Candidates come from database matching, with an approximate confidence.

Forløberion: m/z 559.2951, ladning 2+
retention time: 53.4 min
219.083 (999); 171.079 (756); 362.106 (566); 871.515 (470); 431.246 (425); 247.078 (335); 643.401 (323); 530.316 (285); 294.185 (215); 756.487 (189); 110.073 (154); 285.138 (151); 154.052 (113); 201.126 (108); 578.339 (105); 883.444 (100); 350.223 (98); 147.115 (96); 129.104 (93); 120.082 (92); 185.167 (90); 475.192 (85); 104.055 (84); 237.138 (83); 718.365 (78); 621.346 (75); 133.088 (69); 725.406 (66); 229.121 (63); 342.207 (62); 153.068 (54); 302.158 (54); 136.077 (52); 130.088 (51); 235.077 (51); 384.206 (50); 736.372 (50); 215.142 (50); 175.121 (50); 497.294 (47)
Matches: {"DMDLLVHFK": "firm"}
PTMs: none | Formula: C51H80N12O14S | Theoretical neutral mass: 1116.5638 Da | Precursor error: +10.6 ppm | Matched intensity: 74% | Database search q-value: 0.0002 | Residues whose order the peaks leave open: D1-M2
Ions assigned: 219.08 [a2] | 362.11 [b3] | 871.52 [y7] | 431.25 [y3] | 247.08 [b2] | 643.40 [y5] | 530.32 [y4] | 294.19 [y2] | 756.49 [y6] | 110.07 [immonium H] | 285.14 [int HF] | 201.13 [int DL-CO] | 350.22 [int LVH] | 147.12 [y1] | 129.10 [y1-H2O] | 120.08 [immonium F] | 475.19 [b4] | 104.06 [immonium M] | 237.14 [int VH] | 229.12 [int DL] | 342.21 [int DLL] | 130.09 [y1-NH3] | 384.21 [int VHF] | 497.29 [int LVHF]

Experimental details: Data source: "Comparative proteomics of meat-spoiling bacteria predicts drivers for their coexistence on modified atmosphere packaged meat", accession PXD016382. Sample details: material: bacterial cells; medium: meat simulation medium; time: exponential growth phase. The protease used was trypsin. The mass spectrometer used was Q Exactive HF-X, with HCD as the fragmentation method.